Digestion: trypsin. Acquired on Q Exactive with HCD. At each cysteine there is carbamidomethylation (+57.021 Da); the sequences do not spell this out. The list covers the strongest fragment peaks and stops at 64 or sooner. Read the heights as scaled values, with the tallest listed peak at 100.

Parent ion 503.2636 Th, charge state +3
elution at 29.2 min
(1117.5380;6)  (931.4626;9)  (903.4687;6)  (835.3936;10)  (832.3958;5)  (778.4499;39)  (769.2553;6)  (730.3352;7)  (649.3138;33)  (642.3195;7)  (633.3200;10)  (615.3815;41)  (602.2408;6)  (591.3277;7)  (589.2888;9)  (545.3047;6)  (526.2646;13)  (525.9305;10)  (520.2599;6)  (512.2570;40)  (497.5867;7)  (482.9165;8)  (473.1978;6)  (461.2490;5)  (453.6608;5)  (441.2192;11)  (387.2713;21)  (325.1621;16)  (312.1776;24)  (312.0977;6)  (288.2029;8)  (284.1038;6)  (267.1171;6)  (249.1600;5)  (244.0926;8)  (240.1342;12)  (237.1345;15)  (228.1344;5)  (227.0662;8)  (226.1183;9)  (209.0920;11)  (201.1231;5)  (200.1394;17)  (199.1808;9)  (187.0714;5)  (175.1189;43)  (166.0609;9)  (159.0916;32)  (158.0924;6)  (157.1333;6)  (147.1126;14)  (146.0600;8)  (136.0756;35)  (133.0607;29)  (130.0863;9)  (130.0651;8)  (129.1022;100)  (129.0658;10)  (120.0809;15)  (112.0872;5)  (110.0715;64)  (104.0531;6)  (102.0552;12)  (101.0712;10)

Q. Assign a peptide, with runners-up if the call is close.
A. NKDDEKYLDVIR, probability 98%

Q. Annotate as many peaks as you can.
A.
y1 175.1189
y2 288.2029
y3 387.2713
y5 615.3815
y6 778.4499
y10++ 633.3200
b4 473.1978
b5 602.2408
b6 730.3352
y1-NH3 158.0924
b2-NH3 226.1183
precursor-NH3+++ 497.5867
immonium E 102.0552
immonium R-NH3 112.0872
immonium Y 136.0756

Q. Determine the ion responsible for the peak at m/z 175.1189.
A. mz=175.1189; ion=y1; description=the last residue (R), charge 1+